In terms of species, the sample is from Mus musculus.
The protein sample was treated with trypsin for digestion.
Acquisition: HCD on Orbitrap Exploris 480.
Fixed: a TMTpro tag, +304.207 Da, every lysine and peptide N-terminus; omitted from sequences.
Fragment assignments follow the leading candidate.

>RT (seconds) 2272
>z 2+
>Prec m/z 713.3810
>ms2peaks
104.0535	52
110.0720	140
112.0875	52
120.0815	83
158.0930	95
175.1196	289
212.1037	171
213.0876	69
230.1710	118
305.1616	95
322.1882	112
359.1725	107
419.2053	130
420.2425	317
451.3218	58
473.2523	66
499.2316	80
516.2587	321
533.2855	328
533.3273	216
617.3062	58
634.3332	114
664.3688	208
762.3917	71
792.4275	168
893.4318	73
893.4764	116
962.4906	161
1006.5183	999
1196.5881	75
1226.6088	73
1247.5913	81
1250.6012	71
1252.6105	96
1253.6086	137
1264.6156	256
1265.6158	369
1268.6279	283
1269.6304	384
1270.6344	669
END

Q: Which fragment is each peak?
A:
| m/z | ion |
|---|---|
| 175.1196 | y1 |
| 322.1882 | y2 |
| 533.2855 | y4 |
| 634.3332 | y5 |
| 762.3917 | y6 |
| 893.4318 | y7 |
| 1006.5183 | y8 |
| 420.2425 | b1 |
| 533.3273 | b2 |
| 664.3688 | b3 |
| 792.4275 | b4 |
| 893.4764 | b5 |
| 158.0930 | y1-NH3 |
| 305.1616 | y2-NH3 |
| 419.2053 | y3-NH3 |
| 516.2587 | y4-NH3 |
| 617.3062 | y5-NH3 |
| 212.1037 | int. PN |
| 359.1725 | int. PNF |
| 104.0535 | imm. M |
| 112.0875 | imm. R-NH3 |
| 120.0815 | imm. F |

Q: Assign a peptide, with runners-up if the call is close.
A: DLMQTPNFR
Certainty: very strong, 99%

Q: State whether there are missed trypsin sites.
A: Missed cleavages: none.

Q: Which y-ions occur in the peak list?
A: y1, y2, y4, y5, y6, y7 and y8.

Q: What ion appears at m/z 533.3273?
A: m/z 533.3273 is due to b2, that is, the first 2 residues (DL), charge 1+.